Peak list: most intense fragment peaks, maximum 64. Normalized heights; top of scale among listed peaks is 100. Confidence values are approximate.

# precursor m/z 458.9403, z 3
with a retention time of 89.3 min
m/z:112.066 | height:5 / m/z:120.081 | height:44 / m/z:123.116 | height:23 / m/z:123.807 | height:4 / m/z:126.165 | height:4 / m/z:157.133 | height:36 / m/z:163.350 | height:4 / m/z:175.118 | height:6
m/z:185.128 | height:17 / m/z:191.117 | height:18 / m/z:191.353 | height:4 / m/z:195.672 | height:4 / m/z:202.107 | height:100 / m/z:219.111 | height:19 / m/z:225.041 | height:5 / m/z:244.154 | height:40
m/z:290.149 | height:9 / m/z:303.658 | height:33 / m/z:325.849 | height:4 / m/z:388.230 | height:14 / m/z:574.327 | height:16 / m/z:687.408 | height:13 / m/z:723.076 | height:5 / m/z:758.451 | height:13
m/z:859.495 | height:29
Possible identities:
  IAFAITAIK(+58.01)GVGR: likely, 75%
Observed mass: 1373.799 Da
Peak annotations: 120.08 Imm-F | 157.13 a(2)+ | 859.50 y(8)+ | 219.11 internal AF | 191.12 internal AF-CO | 185.13 b(2)+ | 574.33 y(5)+ | 388.23 y(4)+ | 687.41 y(6)+ | 758.45 y(7)+ | 290.15 internal AFA | 175.12 y(1)+

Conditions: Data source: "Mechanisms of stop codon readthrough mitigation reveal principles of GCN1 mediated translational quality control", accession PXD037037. The study's record names Caenorhabditis elegans and Homo sapiens. Digestion: trypsin. For these measurements the instrument was Q Exactive HF and fragmentation was done by HCD.